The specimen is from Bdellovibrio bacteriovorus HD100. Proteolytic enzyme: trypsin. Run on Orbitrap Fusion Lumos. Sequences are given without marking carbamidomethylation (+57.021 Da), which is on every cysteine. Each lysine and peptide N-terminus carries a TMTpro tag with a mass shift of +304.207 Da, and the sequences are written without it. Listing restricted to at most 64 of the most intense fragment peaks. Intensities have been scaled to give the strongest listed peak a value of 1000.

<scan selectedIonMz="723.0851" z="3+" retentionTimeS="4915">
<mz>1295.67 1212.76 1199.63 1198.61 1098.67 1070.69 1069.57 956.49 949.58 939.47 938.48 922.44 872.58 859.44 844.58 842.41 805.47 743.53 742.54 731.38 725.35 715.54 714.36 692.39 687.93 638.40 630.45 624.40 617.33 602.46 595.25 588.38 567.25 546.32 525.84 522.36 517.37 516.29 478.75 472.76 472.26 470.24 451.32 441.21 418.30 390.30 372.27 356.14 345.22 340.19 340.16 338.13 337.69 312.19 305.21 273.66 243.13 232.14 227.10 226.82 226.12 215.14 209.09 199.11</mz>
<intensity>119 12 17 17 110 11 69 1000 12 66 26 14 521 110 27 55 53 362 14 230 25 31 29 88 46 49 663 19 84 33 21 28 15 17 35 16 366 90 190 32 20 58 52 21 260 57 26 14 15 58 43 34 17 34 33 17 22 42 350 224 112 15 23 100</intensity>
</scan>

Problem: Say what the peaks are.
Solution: 232.14 y2 +GR; 345.22 y3 +I; 516.29 y5 +GN; 617.33 y6 +T; 731.38 y7 +N; 859.44 y8 +Q; 956.49 y9 +P; 478.75 y9++; 1069.57 y10 +I; 1198.61 y11 +E; 1295.67 y12 +P; 418.30 b1 +I; 517.37 b2 +V; 630.45 b3 +L; 743.53 b4 +I; 872.58 b5 +E; 1098.67 b7 +PE; 714.36 y7-NH3; 842.41 y8-NH3; 938.48 y9-H2O; 939.47 y9-NH3; 470.24 y9-NH3++; 390.30 a1; 602.46 a3; 715.54 a4; 844.58 a5; 199.11 int(EP-CO); 209.09 int(EP-H2O); 215.14 int(IE-CO); 226.12 int(PQ); 227.10 int(EP); 243.13 int(IE); 338.13 int(EPE-H2O); 340.16 int(PQN); 340.19 int(IEP); 356.14 int(EPE); 441.21 int(PQNT); 305.21 tag ion

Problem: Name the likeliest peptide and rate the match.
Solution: IVLIEPEIPQNTGNIGR, 99%

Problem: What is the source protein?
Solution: Putative tRNA (cytidine(34)-2'-O)-methyltransferase (cspR, Q6MR30), residues 10 to 26.

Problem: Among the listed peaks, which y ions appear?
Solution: y2, y3, y5, y6, y7, y8, y9, y10, y11 and y12.

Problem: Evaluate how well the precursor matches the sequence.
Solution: The m/z calculates to 723.0850, so the error is +0.1 ppm.

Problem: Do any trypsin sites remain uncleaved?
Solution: Zero missed sites.